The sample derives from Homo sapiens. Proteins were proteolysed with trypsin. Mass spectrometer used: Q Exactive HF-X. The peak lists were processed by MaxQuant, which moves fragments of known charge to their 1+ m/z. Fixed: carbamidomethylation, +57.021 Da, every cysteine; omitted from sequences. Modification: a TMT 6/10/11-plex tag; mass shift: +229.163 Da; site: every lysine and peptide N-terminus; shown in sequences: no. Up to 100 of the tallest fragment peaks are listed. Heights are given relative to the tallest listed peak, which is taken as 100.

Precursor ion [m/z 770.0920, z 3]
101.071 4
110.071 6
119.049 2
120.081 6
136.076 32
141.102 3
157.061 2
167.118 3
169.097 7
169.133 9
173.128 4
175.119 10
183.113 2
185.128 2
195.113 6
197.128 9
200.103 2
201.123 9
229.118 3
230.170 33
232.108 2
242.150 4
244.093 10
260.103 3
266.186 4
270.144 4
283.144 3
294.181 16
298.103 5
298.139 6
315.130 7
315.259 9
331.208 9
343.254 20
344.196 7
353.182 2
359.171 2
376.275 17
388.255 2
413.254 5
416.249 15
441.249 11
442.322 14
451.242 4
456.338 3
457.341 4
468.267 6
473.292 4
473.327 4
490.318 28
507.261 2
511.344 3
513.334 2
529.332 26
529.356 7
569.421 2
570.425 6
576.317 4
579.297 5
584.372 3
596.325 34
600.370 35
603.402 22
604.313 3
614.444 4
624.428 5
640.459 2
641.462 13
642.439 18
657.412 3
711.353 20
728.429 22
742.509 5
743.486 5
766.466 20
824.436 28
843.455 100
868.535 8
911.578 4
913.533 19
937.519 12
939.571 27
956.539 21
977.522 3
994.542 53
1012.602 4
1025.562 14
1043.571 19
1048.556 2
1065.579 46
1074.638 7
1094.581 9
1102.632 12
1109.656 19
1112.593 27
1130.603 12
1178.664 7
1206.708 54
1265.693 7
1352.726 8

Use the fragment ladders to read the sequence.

The precursor is at m/z 770.0920, its charge is 3+, and its neutral mass is 2307.254 Da.

The y-ion series, read from the C-terminus, with a start of 19.018 (water plus a proton):
y1 175.119: +156.101 = R
y? 331.208: +156.089 = a gap that could be R, or G + V
y? 468.267: +137.059 = H
y? 596.325: +128.058 = Q
y? 711.353: +115.028 = D
y? 824.436: +113.083 = L/I
y? 937.519: +113.083 = L/I
y? 994.542: +57.023 = G
y? 1065.579: +71.037 = A
y? 1178.664: +113.085 = L/I
y? 1265.693: +87.029 = S
y? 1352.726: +87.033 = S
Final y -> MH+: 955.54 = a gap (residues unknown)

b ions: N-terminus first, starting mass one proton (1.007):
b1 416.249: +415.242 = W with the terminal +229.16
b2 529.332: +113.083 = L/I
b3 600.370: +71.038 = A
b4 728.429: +128.059 = Q
b5 843.455: +115.026 = D
b6 956.539: +113.084 = L/I
b7 1043.571: +87.032 = S
b8 1130.603: +87.032 = S

Combined: WLAQDLSSLAGLLDQH<gap 156.089>R. These steps give only the mass of each gap. Any L could be I.

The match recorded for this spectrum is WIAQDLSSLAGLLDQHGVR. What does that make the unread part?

The gap of 156.089 is GV, calculated 156.090.
Total: 2307.254 Da calculated, 2307.254 Da from the precursor.

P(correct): 99%
Peak annotations: y1 (175.119); y3 (331.208); y4 (468.267); y5 (596.325); y6 (711.353); y7 (824.436); y8 (937.519); y9 (994.542); y10 (1065.579); y11 (1178.664); y12 (1265.693); y13 (1352.726); b1 (416.249); b2 (529.332); b3 (600.370); b4 (728.429); b5 (843.455); b6 (956.539); b7 (1043.571); b8 (1130.603); y4-NH3 (451.242); y5-NH3 (579.297); y9-NH3 (977.522); y10-NH3 (1048.556); b7-H2O (1025.562); b8-H2O (1112.593); a1 (388.255); int(LS-CO) (173.128); int(LS-H2O) (183.113); int(IA) (185.128); int(AQ) (200.103); int(LS) (201.123); int(DL) (229.118); int(LAG) (242.150); int(QD) (244.093); int(AQD) (315.130); immonium Q (101.071); immonium H (110.071); whole tag (230.170)